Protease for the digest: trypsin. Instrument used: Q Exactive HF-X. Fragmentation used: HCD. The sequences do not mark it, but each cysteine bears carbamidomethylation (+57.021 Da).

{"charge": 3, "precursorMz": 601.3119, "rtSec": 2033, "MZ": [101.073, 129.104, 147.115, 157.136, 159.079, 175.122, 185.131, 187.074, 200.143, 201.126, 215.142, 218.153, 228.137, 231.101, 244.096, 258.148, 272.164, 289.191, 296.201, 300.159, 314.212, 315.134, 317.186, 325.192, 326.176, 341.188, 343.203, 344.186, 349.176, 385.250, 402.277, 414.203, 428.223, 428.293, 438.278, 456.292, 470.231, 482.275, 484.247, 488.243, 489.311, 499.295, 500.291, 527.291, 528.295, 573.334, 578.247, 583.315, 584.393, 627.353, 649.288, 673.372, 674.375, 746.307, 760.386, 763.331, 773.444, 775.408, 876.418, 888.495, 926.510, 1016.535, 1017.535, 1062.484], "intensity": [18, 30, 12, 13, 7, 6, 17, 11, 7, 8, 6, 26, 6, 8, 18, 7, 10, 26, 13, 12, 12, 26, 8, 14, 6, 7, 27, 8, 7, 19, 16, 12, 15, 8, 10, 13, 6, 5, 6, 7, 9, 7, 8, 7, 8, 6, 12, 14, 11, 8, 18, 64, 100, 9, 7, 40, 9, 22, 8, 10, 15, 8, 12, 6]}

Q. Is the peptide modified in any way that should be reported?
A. No modifications to list.

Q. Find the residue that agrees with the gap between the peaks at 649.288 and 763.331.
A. The residue matching the gap of 114.043 is asparagine (N), residue mass 114.043.

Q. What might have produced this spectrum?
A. LKQEQIDALNANDSDK
Posterior probability: 0.99
Other contenders: n/a

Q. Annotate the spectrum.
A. 147.115 is y1 | 349.176 is y3 | 578.247 is y5 | 649.288 is y6 | 763.331 is y7 | 876.418 is y8 | 1062.484 is y10 | 499.295 is b4 | 627.353 is b5 | 926.510 is b8 | 129.104 is y1-H2O | 746.307 is y7-NH3 | 101.073 is Q immonium
Probably co-isolated: IADQVPSVSQR (2+, m/z 600.33): 175.122 is y1 | 185.131 is b2 | 300.159 is b3 | 428.223 is b4 | 527.291 is b5 | 673.372 is y6